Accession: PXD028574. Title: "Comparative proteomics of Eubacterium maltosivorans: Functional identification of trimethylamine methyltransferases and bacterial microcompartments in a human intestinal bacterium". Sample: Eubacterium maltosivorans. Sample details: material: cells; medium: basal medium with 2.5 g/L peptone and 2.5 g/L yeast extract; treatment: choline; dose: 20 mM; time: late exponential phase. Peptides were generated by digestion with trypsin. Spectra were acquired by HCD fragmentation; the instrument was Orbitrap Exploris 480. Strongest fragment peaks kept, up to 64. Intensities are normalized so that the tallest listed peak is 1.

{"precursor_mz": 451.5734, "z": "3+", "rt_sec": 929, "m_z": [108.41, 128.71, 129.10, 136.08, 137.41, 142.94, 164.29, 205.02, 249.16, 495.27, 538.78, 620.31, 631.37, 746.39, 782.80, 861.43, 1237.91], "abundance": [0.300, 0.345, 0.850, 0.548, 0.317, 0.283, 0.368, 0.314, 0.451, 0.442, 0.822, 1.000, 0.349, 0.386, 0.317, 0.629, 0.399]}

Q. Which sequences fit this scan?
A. LYSKDDQDKLK - high

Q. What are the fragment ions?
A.
mz,ion
129.10,y1-H2O
136.08,imm. Y
249.16,a2
495.27,y8^2+
538.78,y9^2+
620.31,y10^2+
631.37,y5
746.39,y6
861.43,y7

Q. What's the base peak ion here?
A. m/z 620.31 is due to y10^2+, that is, the last 10 residues (YSKDDQDKLK), charge 2+.

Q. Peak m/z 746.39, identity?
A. Peak m/z 746.39 -> y6: the last 6 residues (DQDKLK), charge 1+.

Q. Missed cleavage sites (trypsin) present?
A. Missed sites: 2, after K4 and K9.